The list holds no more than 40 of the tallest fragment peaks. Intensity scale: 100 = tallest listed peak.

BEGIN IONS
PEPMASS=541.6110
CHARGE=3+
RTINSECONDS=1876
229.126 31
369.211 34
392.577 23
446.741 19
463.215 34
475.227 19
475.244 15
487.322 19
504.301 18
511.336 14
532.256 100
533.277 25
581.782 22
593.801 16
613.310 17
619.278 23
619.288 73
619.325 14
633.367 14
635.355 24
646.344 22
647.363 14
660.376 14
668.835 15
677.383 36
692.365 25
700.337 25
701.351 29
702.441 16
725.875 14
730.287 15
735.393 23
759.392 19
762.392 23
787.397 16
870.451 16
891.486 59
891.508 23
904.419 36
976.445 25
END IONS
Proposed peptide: VGLQHLAGDISGDNAR (confidence 90%)
Modifications: none
Elemental formula: C67H111N23O24
Precursor error: -3.7 ppm
Explained intensity: 32%
Bonds covered: 7 of 15
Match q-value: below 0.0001
Observed mass: 1621.811 Da
Fragment annotation: 229.126 (y2-17), 475.227 (y4), 532.256 (y5), 613.310 (y12^2+), 619.278 (y6), 668.835 (y13-17^2+), 762.392 (y15^2+), 891.486 (b9), 904.419 (y9)

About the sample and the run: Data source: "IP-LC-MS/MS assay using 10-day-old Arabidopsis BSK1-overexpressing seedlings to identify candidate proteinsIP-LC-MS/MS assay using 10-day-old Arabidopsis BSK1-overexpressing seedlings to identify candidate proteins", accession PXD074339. Species: Arabidopsis thaliana. enzyme=trypsin. Instrument: timsTOF Pro (fragmentation by CID).